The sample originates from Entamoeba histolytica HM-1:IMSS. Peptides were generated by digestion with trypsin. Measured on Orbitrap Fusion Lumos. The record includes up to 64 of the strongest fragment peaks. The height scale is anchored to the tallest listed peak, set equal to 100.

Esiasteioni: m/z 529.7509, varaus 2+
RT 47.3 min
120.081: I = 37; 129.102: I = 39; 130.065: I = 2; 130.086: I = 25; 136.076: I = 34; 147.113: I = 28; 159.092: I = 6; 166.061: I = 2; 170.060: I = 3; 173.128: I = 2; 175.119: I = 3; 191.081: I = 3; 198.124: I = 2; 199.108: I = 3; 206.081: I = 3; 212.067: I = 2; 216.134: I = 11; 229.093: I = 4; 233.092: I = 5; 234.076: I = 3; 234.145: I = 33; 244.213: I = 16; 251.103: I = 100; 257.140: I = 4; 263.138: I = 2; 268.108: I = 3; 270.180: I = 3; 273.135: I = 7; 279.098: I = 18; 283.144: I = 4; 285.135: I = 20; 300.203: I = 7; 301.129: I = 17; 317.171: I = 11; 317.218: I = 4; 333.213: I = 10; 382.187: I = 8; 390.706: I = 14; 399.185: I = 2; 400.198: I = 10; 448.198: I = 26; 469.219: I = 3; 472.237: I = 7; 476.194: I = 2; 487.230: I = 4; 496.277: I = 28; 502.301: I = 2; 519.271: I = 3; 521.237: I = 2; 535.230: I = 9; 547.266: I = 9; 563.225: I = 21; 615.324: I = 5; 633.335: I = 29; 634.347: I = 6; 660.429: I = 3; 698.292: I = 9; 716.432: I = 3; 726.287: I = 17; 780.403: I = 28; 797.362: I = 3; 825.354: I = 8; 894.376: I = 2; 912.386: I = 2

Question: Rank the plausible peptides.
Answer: DYFHYVSK
Match probability: 99%

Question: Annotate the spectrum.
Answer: 251.103 is a2, 129.102 is y1-H2O, 120.081 is Imm-F, 136.076 is Imm-Y, 234.145 is y2, 633.335 is y5, 780.403 is y6, 496.277 is y4, 147.113 is y1, 448.198 is internal-YFH, 130.086 is y1-NH3, 563.225 is b4, 285.135 is internal-FH, 279.098 is b2, 301.129 is internal-HY, 726.287 is b5, 390.706 is y6^2+, 216.134 is y2-H2O, 317.171 is y5^2+, 333.213 is y3, 400.198 is internal-HYV, 535.230 is a4, 547.266 is internal-FHYV, 698.292 is a5, 825.354 is b6, 472.237 is y7^2+, 273.135 is internal-HY-CO, 615.324 is y5-H2O, 257.140 is internal-FH-CO, 487.230 is internal-HYVS, 797.362 is a6, 894.376 is b7-H2O, 263.138 is internal-YV, 521.237 is parent-NH3^2+, 912.386 is b7

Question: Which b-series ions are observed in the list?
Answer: b2, b4, b5, b6 and b7.

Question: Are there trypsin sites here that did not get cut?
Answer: No site was missed.

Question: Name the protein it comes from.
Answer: 40S ribosomal protein S11, putative (EHI_155410, C4LW92), residues 88 to 95 (not unique: other genes encoding it, 1).

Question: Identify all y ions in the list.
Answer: y1, y2, y3, y4, y5, y6 and y7.